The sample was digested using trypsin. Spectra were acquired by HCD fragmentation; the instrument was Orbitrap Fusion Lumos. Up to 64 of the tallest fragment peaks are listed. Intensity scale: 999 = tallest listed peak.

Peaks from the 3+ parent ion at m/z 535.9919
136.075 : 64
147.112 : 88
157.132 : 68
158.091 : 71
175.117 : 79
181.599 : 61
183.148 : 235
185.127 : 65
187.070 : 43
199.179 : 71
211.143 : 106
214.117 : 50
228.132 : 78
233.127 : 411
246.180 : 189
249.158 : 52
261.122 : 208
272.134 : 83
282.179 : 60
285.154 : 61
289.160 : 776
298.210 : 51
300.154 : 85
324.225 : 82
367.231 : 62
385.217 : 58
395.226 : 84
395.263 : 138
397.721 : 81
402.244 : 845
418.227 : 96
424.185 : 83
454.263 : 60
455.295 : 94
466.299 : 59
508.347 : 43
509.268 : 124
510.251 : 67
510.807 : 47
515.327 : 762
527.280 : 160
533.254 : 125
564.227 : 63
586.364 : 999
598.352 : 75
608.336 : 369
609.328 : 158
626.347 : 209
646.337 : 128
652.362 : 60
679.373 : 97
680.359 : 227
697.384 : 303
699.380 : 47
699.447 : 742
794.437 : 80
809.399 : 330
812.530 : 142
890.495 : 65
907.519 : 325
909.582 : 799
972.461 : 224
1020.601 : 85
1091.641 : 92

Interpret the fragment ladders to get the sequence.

Precursor m/z 535.9919 at 3+ works out to 1604.954 Da neutral mass.

y ladder, starting at 19.018 for water plus a proton, read from the C-terminus:
y1 175.117: +156.099 = R
y ion 289.160: +114.043 = maybe N, or G + G
y ion 402.244: +113.084 = L/I
y ion 515.327: +113.083 = L/I
y ion 586.364: +71.037 = A
y ion 699.447: +113.083 = L/I
y ion 812.530: +113.083 = L/I
y ion 909.582: +97.052 = P
Subtracting the last y ion from MH+: 696.38 = a gap, left open

The b series goes from the N-terminus, and its starting value is a proton (1.007):
b ion 187.070: +186.063 = a mass that would fit W, or A + D, or E + G
b ion 300.154: +113.084 = L/I
b ion 527.280: +227.126 = a mass that would fit A + R, or L/I + N, or Q + V
b ion 626.347: +99.067 = V
b ion 697.384: +71.037 = A
b ion 794.437: +97.053 = P
b ion 907.519: +113.082 = L/I
b ion 1020.601: +113.082 = L/I
b ion 1091.641: +71.040 = A

What the steps support is [gap 186.063]L[gap 227.126]VAPLLALL[gap 114.043]R; they leave the rest open. Any L could be I.

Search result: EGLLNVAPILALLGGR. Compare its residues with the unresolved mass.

186.063: EG, 186.064 by calculation
227.126: LN, 227.127 by calculation
114.043: GG, 114.043 by calculation
Its calculated mass is 1604.961 Da, and the precursor gives 1604.954.

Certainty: high, 99%
Marked peaks: 157.132 (internal LA-28) | 158.091 (y1-17) | 175.117 (y1) | 183.148 (internal PI-28) | 185.127 (internal LA) | 187.070 (b2) | 211.143 (internal PI) | 214.117 (internal NV) | 228.132 (internal LN) | 272.134 (y3-17) | 282.179 (internal API) | 285.154 (internal NVA) | 289.160 (y3) | 298.210 (internal ILA) | 300.154 (b3) | 324.225 (internal PIL) | 385.217 (y4-17) | 395.226 (b4-18) | 395.263 (internal APIL) | 402.244 (y4) | 455.295 (y9^2) | 508.347 (internal PILAL) | 509.268 (b5-18) | 510.251 (b5-17) | 515.327 (y5) | 527.280 (b5) | 586.364 (y6) | 598.352 (a6) | 608.336 (b6-18) | 626.347 (b6) | 679.373 (b7-18) | 680.359 (b7-17) | 697.384 (b7) | 699.447 (y7) | 794.437 (b8) | 812.530 (y8) | 890.495 (b9-17) | 907.519 (b9) | 909.582 (y9) | 1020.601 (b10) | 1091.641 (b11)